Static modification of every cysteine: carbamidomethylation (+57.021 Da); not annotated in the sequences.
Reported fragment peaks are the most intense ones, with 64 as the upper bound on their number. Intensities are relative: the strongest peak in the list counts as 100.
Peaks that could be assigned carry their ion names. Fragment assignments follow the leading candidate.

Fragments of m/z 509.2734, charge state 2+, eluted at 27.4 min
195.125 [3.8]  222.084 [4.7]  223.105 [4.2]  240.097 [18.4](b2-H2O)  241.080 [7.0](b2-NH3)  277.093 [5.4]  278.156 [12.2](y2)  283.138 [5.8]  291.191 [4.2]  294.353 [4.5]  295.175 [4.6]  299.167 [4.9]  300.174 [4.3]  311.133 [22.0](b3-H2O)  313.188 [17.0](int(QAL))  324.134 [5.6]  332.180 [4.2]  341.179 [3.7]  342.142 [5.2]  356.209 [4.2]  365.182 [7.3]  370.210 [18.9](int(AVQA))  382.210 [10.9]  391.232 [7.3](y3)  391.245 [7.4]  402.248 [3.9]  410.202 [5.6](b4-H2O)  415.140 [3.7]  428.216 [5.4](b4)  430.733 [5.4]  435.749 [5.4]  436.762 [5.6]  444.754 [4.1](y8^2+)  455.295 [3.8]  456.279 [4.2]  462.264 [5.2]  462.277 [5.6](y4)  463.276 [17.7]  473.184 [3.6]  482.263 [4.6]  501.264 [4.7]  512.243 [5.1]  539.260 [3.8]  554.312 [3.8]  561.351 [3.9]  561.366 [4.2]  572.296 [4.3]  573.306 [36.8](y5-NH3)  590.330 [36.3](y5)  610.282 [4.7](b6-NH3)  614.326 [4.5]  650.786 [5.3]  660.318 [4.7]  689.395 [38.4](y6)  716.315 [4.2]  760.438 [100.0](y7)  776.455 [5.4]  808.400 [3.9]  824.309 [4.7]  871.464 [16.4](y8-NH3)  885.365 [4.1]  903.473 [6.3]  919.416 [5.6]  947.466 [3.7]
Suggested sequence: EQAVQALMK (secure, 99%)
Modifications: none; Chemical formula: C43H76N12O14S; Monoisotopic mass: 1016.5325 Da; Precursor mass error: -0.2 ppm; Cleavages seen: 7 of 8; Source protein: DUF885 domain-containing protein (CCNA_03382, A0A0H3CCY9); Protein positions: 359-367; Protein's organism: Caulobacter vibrioides; Stretches of unproven order: M8-K9

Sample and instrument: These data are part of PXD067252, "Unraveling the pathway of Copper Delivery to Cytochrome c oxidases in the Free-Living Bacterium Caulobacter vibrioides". Biological source: Caulobacter vibrioides NA1000. Sample details: strain: NA1000; material: whole cells. Cleaved with trypsin. MS/MS acquired on timsTOF Pro.